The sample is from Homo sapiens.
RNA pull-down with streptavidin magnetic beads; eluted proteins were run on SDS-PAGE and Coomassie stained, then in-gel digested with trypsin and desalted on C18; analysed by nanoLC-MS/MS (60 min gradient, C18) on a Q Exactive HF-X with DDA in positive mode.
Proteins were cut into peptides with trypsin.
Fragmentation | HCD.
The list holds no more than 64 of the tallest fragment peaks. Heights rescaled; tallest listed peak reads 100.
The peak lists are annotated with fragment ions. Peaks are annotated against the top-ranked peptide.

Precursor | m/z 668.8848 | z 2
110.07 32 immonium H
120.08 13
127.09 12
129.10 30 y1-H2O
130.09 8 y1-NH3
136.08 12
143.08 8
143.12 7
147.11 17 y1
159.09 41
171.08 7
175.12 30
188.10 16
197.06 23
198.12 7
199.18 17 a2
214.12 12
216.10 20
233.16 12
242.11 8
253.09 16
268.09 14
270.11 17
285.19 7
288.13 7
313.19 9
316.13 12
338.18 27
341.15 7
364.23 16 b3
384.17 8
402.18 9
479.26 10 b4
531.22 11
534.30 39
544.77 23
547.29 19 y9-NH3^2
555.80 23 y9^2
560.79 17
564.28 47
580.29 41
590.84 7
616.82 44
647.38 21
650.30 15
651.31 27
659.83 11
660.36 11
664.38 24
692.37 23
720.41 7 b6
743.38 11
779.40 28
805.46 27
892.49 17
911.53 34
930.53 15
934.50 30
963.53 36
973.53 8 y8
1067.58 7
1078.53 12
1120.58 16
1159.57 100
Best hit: LLHDLQIGEK[Carbamyl]K
Estimated confidence: low, 40%
Precursor neutral mass: 1335.755 Da